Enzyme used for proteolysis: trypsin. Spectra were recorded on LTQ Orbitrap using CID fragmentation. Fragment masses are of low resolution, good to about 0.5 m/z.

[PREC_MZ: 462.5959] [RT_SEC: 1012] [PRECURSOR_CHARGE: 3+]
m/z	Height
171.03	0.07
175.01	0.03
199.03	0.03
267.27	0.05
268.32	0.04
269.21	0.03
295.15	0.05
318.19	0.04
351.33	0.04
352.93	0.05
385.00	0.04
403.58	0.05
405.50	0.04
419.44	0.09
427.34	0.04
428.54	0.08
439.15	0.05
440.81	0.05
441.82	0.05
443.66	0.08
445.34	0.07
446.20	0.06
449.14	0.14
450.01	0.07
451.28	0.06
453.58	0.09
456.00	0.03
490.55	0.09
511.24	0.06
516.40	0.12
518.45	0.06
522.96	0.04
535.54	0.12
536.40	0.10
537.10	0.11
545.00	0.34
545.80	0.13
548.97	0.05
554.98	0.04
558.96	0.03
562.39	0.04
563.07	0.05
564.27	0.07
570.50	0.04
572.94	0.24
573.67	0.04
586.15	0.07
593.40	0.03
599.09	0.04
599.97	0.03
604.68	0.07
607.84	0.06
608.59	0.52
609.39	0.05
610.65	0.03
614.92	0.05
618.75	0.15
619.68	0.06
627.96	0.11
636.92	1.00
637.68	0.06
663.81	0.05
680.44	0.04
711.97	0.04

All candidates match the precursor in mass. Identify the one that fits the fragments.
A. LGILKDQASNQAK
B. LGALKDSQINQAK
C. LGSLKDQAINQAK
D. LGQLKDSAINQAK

B fits best. The number of matched b and y ions is 5 for A, 7 for B, 4 for C and 4 for D.

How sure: strong
Ion assignments: y9^2 516.40 | y10^2 572.94 | y11^2 608.59 | y12^2 636.92 | b2 171.03 | y12-H2O^2 627.96